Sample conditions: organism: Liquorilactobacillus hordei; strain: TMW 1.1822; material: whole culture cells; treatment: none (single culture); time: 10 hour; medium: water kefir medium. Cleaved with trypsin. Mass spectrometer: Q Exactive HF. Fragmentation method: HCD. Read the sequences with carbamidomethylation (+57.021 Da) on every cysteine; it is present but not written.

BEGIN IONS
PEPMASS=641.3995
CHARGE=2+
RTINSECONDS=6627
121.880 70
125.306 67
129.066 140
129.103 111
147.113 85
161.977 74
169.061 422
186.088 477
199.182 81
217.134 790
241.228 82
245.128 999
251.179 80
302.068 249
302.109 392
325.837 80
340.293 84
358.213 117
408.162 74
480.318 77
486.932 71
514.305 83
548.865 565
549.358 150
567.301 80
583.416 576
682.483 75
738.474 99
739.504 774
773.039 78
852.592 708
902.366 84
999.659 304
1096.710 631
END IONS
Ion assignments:
147.113	y1+
583.416	y5+
682.483	y6+
739.504	y7+
852.592	y8+
999.659	y9+
1096.710	y10+
548.865	y10++
186.088	b2+
129.103	y1-H2O+
169.061	b2-NH3+
217.134	int PF-CO
245.128	int PF
358.213	int PFL
514.305	int PFLGV
Best candidate: GQPFLGVPILLK, probability 0.99
Formula: C63H104N14O14
Calculated monoisotopic mass: 1280.7856 Da
Cleavages seen: 7 of 11
Protein: Amidase (BSQ49_01180, A0A3Q8CWX7)
Organism: Liquorilactobacillus hordei
Order not shown by the fragments: G1-Q2, P8-L11